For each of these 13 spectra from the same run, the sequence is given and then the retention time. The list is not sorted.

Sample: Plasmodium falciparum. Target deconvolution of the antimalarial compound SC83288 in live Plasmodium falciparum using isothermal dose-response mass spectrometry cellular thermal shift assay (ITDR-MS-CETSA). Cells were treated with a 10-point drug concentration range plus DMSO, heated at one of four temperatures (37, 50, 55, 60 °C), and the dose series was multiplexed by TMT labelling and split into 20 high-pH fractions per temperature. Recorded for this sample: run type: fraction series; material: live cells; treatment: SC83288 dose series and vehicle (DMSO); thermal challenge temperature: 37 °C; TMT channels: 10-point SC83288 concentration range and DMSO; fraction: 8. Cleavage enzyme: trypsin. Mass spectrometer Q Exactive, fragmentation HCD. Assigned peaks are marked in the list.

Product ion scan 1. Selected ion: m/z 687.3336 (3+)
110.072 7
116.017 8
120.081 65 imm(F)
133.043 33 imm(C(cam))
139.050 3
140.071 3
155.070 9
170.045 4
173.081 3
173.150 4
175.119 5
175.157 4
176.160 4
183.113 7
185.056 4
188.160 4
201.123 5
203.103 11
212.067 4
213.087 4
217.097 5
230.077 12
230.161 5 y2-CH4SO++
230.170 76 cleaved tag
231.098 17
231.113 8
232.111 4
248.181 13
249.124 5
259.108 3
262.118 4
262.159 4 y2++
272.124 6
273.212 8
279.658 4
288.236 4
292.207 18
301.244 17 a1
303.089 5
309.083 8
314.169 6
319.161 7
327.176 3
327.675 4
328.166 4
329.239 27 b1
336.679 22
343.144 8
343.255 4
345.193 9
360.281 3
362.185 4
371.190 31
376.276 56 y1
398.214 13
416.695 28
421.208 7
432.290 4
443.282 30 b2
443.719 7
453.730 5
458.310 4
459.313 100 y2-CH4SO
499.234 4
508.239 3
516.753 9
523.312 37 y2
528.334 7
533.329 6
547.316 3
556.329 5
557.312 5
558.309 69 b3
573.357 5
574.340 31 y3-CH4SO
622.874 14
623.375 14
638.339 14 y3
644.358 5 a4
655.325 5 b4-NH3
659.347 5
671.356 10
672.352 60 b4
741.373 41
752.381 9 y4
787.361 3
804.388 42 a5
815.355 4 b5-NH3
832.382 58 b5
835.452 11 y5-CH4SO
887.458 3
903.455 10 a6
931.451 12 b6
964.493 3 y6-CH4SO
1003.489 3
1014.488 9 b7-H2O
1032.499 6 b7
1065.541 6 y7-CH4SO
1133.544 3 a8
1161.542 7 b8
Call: (+229.16)-VNDNC(+57.02)VTEFNN(+0.98)M(+15.99)K(+229.16) - secure, 99%
Elution time: 39.7 minutes

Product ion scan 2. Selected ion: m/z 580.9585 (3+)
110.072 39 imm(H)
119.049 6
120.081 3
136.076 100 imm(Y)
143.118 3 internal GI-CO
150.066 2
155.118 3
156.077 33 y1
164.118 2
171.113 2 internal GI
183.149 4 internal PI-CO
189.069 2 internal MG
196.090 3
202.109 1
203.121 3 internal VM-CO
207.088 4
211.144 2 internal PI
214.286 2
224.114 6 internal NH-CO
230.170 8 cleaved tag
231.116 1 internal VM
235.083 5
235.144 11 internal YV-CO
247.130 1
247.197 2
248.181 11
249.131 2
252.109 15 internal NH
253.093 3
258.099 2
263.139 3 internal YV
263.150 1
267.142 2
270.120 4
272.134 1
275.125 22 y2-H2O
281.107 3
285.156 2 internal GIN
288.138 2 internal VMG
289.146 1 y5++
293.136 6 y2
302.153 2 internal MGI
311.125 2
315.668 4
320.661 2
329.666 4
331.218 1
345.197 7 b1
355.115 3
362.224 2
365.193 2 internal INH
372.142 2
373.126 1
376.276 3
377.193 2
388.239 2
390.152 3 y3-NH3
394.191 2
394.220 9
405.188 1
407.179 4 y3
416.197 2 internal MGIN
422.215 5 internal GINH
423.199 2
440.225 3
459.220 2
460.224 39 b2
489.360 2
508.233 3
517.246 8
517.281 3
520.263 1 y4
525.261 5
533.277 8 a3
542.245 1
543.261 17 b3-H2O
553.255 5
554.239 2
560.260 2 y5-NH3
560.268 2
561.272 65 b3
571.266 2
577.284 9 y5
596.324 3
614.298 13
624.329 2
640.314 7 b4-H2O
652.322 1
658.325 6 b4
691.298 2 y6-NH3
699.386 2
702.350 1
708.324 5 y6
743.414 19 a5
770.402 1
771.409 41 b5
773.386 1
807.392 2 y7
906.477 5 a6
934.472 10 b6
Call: (+229.16)-DDTPIYVMGINHH - secure, 99%
Elution time: 43.9 minutes

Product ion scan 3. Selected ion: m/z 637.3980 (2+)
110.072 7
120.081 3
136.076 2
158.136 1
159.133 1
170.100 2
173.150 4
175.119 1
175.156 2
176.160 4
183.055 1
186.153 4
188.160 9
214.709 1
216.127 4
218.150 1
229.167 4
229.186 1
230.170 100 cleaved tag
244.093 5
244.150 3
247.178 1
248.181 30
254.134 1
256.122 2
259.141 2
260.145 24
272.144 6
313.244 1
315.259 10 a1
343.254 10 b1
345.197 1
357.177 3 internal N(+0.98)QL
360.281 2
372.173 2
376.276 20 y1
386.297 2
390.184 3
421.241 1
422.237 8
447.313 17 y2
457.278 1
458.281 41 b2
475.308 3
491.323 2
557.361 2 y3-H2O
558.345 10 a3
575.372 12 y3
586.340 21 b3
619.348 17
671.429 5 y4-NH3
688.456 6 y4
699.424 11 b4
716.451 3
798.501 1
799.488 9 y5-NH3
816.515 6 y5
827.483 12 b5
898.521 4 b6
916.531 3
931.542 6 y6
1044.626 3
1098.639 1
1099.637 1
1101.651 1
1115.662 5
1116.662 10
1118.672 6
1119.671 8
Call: (+229.16)-LN(+0.98)QLQAK(+229.16) - secure, 99%
Elution time: 40.5 minutes

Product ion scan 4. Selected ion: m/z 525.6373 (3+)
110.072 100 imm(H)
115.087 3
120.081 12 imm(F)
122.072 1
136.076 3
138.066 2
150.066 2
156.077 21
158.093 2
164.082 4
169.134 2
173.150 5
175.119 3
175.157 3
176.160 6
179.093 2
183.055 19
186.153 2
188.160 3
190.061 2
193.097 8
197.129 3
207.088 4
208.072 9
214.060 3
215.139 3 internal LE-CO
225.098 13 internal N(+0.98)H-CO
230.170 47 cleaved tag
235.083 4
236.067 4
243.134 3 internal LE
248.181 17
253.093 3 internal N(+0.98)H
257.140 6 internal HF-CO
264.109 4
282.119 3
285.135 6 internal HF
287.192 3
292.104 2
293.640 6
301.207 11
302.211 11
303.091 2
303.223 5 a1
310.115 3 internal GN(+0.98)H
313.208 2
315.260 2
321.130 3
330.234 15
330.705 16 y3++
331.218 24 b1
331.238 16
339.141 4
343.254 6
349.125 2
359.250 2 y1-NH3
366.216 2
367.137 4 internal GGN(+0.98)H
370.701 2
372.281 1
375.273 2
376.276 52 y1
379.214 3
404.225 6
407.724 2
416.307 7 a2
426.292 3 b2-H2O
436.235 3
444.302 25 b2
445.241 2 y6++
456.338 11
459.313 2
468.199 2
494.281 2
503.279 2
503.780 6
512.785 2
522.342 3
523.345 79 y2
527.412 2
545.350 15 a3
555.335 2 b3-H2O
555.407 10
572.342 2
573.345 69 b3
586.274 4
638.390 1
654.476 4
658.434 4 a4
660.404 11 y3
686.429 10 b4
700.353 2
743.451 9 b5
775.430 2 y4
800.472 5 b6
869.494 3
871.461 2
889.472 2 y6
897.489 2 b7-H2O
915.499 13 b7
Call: (+229.16)-TLEIGGN(+0.98)HFK(+229.16) - secure, 99%
Elution time: 41.0 minutes

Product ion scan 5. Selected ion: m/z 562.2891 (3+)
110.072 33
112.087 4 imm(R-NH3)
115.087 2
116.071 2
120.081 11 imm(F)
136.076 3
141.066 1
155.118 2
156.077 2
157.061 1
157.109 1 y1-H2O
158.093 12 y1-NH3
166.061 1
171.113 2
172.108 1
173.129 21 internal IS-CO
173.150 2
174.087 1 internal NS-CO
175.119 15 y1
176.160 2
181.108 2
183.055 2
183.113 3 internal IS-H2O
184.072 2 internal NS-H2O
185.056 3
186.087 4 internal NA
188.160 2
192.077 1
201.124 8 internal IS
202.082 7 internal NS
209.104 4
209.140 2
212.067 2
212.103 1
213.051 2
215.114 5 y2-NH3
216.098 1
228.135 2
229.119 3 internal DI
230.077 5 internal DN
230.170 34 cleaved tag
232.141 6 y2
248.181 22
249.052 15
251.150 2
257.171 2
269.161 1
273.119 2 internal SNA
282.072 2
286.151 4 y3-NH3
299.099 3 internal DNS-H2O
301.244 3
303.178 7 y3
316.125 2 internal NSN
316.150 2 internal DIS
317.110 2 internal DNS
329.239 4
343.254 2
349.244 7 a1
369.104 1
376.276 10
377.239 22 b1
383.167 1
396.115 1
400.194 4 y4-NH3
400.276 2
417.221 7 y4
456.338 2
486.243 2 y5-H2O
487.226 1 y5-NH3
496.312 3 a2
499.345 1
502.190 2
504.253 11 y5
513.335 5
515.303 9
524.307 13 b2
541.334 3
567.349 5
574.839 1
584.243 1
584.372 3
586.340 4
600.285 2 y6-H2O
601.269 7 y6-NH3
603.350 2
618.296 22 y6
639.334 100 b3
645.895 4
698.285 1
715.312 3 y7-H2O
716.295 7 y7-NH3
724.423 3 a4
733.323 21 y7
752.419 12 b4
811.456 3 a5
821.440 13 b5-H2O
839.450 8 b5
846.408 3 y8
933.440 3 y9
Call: (+229.16)-FFDISIDNSNAGR - secure, 99%
Elution time: 55.5 minutes

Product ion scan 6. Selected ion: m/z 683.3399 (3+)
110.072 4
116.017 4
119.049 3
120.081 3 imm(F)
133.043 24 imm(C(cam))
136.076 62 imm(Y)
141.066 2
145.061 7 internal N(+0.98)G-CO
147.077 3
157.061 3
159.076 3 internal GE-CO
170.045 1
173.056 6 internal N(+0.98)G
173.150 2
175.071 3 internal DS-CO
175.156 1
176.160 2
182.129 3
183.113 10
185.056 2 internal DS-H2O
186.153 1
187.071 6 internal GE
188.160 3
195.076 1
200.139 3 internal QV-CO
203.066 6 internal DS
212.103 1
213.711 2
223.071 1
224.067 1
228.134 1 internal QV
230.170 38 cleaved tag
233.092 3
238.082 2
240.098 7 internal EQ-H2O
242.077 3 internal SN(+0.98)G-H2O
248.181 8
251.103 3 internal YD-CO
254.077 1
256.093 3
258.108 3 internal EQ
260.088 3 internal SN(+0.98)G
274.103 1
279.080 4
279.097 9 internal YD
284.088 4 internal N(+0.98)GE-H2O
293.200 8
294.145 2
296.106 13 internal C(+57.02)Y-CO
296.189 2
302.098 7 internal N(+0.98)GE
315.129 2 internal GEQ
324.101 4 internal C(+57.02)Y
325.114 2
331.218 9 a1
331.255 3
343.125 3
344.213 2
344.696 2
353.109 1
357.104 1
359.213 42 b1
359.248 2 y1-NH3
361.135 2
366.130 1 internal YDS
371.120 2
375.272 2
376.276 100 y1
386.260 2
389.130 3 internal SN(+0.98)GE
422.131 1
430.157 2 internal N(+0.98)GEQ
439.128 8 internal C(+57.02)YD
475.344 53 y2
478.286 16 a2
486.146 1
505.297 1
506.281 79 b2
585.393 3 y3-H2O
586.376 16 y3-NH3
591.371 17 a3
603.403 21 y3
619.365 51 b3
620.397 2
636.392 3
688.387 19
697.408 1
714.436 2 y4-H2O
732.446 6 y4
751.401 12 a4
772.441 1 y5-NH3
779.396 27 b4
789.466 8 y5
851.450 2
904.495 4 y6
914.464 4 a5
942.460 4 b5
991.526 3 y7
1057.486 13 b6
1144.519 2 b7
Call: (+229.16)-EFIC(+57.02)YDSN(+0.98)GEQVK(+229.16) - secure, 99%
Elution time: 46.8 minutes

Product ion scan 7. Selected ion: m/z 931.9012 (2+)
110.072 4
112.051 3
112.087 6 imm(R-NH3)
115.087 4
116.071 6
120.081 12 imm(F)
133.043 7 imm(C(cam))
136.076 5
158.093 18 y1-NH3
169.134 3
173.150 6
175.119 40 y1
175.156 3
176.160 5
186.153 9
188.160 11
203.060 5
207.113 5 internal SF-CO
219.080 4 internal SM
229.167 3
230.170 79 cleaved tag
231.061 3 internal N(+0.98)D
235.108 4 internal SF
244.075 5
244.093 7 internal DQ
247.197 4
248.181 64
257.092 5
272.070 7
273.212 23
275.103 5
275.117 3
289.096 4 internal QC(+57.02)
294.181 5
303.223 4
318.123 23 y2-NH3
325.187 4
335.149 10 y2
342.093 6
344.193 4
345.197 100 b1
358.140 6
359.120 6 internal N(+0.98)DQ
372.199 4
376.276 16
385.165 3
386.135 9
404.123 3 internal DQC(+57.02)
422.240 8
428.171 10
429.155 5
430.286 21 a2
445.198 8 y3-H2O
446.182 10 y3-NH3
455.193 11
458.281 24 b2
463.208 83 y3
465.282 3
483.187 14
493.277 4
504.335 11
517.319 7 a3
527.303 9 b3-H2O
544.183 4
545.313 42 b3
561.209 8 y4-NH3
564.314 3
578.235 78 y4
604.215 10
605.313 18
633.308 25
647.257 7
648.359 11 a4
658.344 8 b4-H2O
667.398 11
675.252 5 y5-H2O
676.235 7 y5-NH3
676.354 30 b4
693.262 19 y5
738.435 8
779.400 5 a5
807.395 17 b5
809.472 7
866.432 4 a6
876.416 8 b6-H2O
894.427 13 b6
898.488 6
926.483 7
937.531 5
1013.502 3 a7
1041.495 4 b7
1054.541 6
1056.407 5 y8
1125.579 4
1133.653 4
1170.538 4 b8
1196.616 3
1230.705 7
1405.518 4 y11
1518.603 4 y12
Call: (+229.16)-DISMMSFEN(+0.98)DQC(+57.02)R - secure, 99%
Elution time: 50.5 minutes

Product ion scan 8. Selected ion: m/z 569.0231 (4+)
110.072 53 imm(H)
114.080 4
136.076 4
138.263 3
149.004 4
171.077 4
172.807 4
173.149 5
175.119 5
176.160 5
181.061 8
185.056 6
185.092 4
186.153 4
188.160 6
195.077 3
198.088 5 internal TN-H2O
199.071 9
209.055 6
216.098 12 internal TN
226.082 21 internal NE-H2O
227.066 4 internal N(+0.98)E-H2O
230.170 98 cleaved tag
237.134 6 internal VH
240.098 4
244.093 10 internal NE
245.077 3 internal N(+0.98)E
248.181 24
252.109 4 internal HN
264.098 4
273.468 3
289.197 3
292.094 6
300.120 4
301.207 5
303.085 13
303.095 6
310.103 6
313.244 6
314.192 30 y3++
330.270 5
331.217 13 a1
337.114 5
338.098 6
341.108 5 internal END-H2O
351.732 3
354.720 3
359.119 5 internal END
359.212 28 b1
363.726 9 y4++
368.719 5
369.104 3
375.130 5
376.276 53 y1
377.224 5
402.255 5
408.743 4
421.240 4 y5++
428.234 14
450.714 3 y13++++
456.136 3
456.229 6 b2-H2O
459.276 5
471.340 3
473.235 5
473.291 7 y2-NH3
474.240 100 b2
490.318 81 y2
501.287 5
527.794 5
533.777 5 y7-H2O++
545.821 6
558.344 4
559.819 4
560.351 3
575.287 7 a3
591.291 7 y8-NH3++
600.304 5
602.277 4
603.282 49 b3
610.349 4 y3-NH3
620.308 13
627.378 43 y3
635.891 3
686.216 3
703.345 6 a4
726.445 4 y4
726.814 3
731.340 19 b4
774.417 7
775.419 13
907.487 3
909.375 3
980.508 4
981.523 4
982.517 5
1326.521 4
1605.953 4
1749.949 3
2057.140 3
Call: (+229.16)-EN(+0.98)EQNETNENDVHNK(+229.16) - secure, 99%
Elution time: 23.6 minutes

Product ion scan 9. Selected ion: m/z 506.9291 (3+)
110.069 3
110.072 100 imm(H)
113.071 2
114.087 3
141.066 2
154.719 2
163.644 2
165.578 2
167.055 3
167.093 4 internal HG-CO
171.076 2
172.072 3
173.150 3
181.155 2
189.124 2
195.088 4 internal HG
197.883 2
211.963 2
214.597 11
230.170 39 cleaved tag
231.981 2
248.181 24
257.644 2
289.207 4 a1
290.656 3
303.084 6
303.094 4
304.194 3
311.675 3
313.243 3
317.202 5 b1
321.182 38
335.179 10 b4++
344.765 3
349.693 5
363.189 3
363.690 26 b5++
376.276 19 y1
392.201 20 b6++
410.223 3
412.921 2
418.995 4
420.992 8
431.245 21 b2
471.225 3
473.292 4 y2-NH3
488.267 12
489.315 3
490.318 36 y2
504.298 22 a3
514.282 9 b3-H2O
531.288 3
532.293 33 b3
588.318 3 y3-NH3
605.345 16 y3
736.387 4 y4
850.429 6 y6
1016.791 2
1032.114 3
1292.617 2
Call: (+229.16)-SNTHGGMN(+0.98)NK(+229.16) - secure, 99%
Elution time: 20.1 minutes

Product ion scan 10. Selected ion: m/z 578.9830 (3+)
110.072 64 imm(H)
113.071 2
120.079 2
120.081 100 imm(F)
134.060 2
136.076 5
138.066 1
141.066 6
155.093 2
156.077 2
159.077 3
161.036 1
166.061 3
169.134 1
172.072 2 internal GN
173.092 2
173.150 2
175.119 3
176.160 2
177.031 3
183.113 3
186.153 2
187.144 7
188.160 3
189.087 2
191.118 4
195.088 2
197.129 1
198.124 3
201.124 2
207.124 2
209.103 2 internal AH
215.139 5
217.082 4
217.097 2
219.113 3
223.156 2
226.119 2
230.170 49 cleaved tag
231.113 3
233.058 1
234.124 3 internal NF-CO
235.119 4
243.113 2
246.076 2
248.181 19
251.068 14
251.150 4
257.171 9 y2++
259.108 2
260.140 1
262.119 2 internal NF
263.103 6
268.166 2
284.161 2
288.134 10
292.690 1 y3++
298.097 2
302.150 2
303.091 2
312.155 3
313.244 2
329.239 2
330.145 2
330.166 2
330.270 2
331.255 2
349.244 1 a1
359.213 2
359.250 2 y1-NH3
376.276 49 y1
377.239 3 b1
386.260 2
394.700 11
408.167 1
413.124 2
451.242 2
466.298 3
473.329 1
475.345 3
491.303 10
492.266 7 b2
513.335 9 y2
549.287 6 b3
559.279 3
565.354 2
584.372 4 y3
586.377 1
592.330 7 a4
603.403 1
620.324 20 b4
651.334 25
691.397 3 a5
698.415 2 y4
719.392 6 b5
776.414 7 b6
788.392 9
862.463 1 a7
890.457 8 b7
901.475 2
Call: (+229.16)-FN(+0.98)GAVGNFNAHK(+229.16) - secure, 99%
Elution time: 39.5 minutes

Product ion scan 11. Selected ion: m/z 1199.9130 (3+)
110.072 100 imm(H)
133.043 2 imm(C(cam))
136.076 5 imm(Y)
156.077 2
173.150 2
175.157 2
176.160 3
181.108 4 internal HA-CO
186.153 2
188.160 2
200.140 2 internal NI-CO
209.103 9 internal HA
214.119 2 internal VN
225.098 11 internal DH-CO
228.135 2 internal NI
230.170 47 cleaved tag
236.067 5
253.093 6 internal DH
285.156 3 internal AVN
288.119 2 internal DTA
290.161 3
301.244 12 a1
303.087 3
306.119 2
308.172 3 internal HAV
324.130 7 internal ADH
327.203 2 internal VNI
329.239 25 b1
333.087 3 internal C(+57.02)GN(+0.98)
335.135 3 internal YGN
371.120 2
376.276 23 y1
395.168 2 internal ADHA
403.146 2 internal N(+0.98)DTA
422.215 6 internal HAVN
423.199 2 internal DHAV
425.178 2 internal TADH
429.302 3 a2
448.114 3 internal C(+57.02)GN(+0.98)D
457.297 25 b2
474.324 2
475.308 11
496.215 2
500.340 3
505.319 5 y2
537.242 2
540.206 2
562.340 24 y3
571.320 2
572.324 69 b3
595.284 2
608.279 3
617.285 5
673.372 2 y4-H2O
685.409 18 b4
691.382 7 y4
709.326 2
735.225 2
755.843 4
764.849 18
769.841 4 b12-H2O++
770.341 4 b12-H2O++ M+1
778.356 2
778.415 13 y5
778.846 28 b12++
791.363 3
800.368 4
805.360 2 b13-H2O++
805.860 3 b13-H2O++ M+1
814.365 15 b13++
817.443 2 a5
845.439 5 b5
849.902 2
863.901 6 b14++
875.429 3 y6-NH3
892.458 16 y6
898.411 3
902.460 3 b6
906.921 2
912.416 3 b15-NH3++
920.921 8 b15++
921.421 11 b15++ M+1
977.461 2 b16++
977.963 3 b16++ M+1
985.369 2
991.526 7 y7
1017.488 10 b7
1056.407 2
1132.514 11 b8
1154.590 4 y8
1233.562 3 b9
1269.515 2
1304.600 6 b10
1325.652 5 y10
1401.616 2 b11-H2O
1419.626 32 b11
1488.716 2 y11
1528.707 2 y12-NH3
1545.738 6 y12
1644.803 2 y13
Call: (+229.16)-VQN(+0.98)LC(+57.02)GN(+0.98)DTADHAVNIVGYGNYVNSEGEK(+229.16) - secure, 98%
Elution time: 50.5 minutes

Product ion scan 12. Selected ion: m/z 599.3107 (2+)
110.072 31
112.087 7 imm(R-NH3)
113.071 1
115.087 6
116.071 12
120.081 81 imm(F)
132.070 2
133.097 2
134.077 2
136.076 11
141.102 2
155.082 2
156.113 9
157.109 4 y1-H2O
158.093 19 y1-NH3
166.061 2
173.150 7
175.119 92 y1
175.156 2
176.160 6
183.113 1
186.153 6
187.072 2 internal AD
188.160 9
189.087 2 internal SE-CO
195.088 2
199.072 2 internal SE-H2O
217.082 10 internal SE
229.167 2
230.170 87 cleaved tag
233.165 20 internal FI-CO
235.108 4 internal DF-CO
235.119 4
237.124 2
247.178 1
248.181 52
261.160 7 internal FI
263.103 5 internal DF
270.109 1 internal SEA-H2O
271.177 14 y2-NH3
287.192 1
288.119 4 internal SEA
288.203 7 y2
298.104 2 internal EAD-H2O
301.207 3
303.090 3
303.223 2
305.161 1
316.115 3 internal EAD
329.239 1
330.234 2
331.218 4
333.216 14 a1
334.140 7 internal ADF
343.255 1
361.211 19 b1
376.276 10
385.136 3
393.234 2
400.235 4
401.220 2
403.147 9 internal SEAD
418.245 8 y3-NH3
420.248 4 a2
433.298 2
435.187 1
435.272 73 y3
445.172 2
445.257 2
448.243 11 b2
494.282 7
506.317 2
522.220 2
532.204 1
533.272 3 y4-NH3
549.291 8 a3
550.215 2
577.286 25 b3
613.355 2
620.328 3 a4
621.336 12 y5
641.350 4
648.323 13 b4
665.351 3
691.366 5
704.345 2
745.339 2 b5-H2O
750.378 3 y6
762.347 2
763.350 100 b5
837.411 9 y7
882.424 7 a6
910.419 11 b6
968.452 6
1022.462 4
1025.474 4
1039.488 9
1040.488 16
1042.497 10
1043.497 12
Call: (+229.16)-MSEADFIR - secure, 99%
Elution time: 42.3 minutes

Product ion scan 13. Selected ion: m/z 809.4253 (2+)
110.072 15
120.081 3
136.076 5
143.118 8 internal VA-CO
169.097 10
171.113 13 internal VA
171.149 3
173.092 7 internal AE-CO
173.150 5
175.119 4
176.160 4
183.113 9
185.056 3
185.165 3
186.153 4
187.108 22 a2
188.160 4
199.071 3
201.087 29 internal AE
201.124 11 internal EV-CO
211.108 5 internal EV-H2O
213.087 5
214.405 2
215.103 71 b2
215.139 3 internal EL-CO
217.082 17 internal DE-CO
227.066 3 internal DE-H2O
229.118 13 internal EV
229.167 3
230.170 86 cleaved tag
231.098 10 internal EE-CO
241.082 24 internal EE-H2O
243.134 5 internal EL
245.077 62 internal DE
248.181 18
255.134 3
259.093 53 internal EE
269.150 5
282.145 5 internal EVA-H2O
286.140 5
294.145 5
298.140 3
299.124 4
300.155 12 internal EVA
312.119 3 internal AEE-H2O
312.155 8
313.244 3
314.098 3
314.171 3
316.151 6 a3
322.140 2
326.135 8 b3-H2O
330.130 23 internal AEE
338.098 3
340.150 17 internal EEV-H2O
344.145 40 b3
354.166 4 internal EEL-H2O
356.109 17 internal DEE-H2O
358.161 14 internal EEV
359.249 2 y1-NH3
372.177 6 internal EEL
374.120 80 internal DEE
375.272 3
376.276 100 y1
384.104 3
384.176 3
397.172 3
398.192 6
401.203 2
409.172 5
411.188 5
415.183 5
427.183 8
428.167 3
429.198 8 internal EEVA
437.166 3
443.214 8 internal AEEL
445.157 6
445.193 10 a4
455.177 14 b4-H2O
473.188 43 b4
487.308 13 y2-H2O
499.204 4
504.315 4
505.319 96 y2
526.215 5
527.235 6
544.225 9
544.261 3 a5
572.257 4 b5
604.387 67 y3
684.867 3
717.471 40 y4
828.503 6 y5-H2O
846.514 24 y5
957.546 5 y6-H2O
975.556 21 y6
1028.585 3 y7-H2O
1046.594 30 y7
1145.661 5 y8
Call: VDEEVAEELVEK(+229.16) - secure, 99%
Elution time: 46.7 minutes